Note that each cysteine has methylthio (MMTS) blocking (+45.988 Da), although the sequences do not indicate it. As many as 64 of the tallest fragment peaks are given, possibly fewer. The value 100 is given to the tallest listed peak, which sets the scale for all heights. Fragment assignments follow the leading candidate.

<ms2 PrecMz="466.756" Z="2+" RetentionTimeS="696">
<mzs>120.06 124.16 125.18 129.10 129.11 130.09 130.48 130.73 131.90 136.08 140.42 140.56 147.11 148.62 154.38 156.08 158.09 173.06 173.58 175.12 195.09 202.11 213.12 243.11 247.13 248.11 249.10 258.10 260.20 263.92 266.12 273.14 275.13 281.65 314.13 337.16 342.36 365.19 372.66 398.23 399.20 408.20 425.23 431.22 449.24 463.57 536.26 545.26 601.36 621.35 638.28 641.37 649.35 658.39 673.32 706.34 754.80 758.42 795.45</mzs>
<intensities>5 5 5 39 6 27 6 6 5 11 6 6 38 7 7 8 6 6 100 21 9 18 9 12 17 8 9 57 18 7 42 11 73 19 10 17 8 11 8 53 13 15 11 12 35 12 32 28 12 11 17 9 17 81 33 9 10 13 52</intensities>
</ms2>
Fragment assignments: 147.11 y1 | 260.20 y2 | 601.36 y5 | 658.39 y6 | 795.45 y7 | 398.23 y7++ | 275.13 b2 | 431.22 b4 | 545.26 b5 | 273.14 b5++ | 673.32 b6 | 337.16 b6++ | 129.10 y1-H2O | 130.09 y1-NH3 | 641.37 y6-NH3 | 314.13 b3-H2O | 247.13 a2 | 195.09 int HG | 243.11 int NQ | 399.20 int GVNQ | 408.20 int HGVN
Candidate peptides:
- HHGVNQLK	0.99
Modifications: none | Formula: C40H65N15O11 | Calculated mass: 931.4988 Da | Explained intensity: 50% | Cleavages seen: 7 of 7 | Source protein: Large ribosomal subunit protein eL15 (Rpl15, Q9CZM2) | Species: Mus musculus | Termini: one end was not made by the enzyme | Residues the ladder does not order: none

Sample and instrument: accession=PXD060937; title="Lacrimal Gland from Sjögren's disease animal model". The material is from Mus musculus. Experimental condition: material: lacrimal gland; strain: NOR/LtJ (NOD-derived); health: Sjögren's disease model (dry eye); time: 38 weeks of age; extract: urea lysate, S-Trap tryptic digest. The protease used was trypsin. Instrument: Orbitrap Fusion ETD; fragmentation: HCD.